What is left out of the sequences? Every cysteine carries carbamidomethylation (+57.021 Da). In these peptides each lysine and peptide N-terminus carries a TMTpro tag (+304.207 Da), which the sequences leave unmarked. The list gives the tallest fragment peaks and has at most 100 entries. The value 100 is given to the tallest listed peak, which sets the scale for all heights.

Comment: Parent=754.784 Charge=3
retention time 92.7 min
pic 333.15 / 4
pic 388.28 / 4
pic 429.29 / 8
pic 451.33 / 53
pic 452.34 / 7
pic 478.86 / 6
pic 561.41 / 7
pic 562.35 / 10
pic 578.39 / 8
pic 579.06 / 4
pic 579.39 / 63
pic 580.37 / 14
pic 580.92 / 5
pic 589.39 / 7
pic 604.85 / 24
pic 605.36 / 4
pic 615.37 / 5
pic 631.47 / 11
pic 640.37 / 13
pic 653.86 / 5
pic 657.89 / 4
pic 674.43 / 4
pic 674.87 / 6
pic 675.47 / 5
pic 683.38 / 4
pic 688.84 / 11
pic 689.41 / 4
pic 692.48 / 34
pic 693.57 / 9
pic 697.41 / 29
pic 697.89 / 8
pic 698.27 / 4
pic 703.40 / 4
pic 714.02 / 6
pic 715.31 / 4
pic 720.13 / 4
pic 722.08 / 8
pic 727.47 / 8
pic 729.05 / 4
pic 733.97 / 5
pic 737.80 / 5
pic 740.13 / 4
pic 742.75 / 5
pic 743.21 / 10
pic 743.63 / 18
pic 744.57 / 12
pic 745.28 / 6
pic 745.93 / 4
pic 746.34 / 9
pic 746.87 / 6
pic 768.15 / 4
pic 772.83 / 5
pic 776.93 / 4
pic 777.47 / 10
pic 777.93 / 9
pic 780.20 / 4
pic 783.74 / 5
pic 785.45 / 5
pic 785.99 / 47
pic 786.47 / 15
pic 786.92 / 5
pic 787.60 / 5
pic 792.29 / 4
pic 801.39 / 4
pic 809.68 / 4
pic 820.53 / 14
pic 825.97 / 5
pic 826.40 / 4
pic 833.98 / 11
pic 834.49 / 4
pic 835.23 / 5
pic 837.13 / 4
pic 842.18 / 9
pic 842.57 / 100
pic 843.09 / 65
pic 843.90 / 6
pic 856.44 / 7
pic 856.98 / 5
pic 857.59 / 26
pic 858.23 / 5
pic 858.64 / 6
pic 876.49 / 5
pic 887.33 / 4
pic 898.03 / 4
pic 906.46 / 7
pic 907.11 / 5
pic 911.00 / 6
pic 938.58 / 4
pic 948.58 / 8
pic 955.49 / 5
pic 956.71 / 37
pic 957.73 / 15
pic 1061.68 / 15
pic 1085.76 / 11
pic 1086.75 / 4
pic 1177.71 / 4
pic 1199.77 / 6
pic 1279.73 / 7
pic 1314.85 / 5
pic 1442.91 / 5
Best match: VNILLVENDQQLQK [secure, 99%]
Formula: C88[13C]14H174N22[15N]4O30; Cleavages seen: 10 of 13; Neutral mass: 2261.330 Da
Labelled peaks: y1 451.33, y2 579.39, y3 692.48, y4 820.53, y5 948.58, y7 1177.71, y7^2+ 589.39, y8^2+ 653.86, y9^2+ 703.40, b3 631.47, b5 857.59, b6 956.71, b7 1085.76, b8 1199.77, b9 1314.85, b9^2+ 657.89, b10 1442.91, b11^2+ 785.99, b12^2+ 842.57, y2-18 561.41, y2-17 562.35, y3-18 674.43, y3-17 675.47, b4-17 727.47, b12-18^2+ or b12-17^2+ 833.98, y1 M+1 452.34, y2 M+1 580.37, y3 M+1 693.57, b6 M+1 957.73, b7 M+1 1086.75

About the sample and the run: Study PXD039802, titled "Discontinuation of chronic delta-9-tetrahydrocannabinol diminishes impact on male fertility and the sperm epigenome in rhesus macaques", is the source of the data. The sample material stems from Macaca mulatta. The proteins had been digested by trypsin. The measurements were made on Orbitrap Fusion. Fragments were measured at unit resolution, so match them within 0.5 m/z.